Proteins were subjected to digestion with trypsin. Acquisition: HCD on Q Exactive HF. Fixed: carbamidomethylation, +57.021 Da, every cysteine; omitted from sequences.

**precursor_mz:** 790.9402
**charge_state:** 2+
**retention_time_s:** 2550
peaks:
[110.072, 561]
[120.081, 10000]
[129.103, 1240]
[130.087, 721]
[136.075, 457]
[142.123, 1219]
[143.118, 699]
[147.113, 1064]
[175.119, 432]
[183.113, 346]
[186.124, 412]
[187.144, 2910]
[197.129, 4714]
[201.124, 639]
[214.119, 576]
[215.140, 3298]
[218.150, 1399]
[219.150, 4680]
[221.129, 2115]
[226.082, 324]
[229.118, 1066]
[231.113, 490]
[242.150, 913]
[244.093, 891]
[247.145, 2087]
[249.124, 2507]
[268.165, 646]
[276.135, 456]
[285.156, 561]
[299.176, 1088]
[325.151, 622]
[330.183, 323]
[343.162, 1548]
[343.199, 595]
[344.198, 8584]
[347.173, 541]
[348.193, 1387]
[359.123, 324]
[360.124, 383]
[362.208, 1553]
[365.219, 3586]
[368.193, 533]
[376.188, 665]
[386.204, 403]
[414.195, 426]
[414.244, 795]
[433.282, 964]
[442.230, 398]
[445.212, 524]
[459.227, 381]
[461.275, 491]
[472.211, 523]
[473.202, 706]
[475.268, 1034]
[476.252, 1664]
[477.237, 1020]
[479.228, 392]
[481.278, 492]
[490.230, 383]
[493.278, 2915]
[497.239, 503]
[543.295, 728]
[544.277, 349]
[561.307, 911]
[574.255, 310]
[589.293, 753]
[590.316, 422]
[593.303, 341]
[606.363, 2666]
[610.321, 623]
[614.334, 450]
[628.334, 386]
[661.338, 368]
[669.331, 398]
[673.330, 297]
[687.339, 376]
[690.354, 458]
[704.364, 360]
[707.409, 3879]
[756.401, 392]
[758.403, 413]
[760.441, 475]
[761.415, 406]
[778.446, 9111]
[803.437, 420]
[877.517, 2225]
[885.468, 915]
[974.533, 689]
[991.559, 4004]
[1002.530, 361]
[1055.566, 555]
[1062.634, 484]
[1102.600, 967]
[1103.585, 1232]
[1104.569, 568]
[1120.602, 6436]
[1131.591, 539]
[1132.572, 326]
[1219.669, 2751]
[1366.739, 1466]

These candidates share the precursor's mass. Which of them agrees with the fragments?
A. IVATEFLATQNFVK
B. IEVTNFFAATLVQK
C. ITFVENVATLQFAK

Select C (ITFVENVATLQFAK). Totals of matched b and y ions: 1 for A, 3 for B and 18 for C.

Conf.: near certain, 99%
Ions assigned:
immonium F: 120.081
y1-18: 129.103
y1-17: 130.087
y1: 147.113
internal-NV-28: 186.124
a2: 187.144
b2-18: 197.129
y2-17: 201.124
internal-NV: 214.119
b2: 215.140
y2: 218.150
internal-FV-28: 219.150
internal-TF-28: 221.129
internal-EN-18: 226.082
internal-VE: 229.118
internal-TF-18: 231.113
internal-LQ: 242.150
internal-EN: 244.093
internal-FV: 247.145
internal-TF: 249.124
internal-QF: 276.135
internal-NVA: 285.156
internal-VEN-18: 325.151
internal-VEN: 343.162
internal-TLQ: 343.199
b3-18: 344.198
internal-QFA: 347.173
y3-17: 348.193
b3: 362.208
y3: 365.219
internal-FVE: 376.188
internal-NVAT: 386.204
a4: 433.282
internal-VENV: 442.230
b4: 461.275
y4-18: 475.268
y4-17: 476.252
internal-TFVE: 477.237
internal-FVEN: 490.230
y4: 493.278
b5: 590.316
y5: 606.363
b6-17: 687.339
b6: 704.364
y6: 707.409
y7-18: 760.441
y7-17: 761.415
y7: 778.446
b7: 803.437
y8: 877.517
y9-17: 974.533
y9: 991.559
y10-18: 1102.600
y10-17: 1103.585
y10: 1120.602
y11: 1219.669
y12: 1366.739